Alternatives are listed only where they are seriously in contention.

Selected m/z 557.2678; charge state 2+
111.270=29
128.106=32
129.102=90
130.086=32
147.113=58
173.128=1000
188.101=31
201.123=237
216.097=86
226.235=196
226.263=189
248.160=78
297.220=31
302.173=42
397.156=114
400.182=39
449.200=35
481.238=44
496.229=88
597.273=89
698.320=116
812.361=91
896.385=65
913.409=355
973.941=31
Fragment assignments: 173.128 -> a2, 913.409 -> y8, 201.123 -> b2, 698.320 -> y6, 397.156 -> y3, 812.361 -> y7, 129.102 -> y1-H2O, 597.273 -> y5, 496.229 -> y4, 216.097 -> TN internal, 248.160 -> y2, 896.385 -> y8-NH3, 147.113 -> y1, 302.173 -> b3, 130.086 -> y1-NH3, 188.101 -> TN-CO internal
Match: SITNTTVC(+45.99)TK
Certainty: confident
Mods: methylthio (MMTS) blocking on C8
Theoretical neutral mass: 1112.5206 Da
Precursor error: +0.4 ppm
Protein: Splicing factor 1 (SF1, Q15637)
Location: 272-281
Taxon: Homo sapiens
Order not fixed by the main ion series: S1-I2

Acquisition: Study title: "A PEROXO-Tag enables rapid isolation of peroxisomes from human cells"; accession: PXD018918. The sample under study is from Homo sapiens. The study introduces a peroxisome-targeted 3XHA epitope tag (PEROXO-Tag) and an anti-HA immunoprecipitation workflow for rapid isolation of peroxisomes from HEK293T cells, characterised by proteomics. Sample details: strain: HEK293T; material: whole-cell lysate; extract: none (whole-cell digest); pool: Control-PEROXO and HA-PEROXO cells combined, high pH fractionated. The proteins had been digested by trypsin. Note that the instrument was Q Exactive HF-X.